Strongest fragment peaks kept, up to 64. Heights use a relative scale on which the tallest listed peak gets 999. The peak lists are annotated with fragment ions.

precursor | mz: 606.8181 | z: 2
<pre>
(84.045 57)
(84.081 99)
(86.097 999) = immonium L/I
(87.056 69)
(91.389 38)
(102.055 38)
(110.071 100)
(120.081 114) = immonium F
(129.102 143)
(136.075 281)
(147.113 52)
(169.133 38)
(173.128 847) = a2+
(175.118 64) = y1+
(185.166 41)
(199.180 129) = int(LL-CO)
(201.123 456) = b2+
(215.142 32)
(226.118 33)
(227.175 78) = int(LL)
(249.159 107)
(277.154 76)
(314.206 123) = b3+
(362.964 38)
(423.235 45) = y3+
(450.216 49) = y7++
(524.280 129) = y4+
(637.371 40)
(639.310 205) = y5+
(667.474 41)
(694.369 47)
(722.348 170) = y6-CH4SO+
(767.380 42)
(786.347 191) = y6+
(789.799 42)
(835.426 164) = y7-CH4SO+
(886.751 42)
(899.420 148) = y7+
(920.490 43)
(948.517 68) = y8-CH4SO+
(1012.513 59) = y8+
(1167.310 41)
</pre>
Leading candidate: SLLLM(+15.99)DTTFR
Est. probability: 99%
Modified residues: oxidation on M5; Chemical formula: C53H89N13O17S; Monoisotopic mass: 1211.6220 Da; Precursor error: -0.3 ppm; Bonds covered: 7 of 9; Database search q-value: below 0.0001; Protein: Pyruvate carboxylase, mitochondrial isoform X1 (LOC103506729, A0A3Q0IMQ9); Location: 580-589; Organism: Diaphorina citri

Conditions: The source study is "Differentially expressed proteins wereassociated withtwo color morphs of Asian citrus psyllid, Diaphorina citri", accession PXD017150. Source organism: Diaphorina citri. Peptides were produced with trypsin as the protease. The data come from Q Exactive.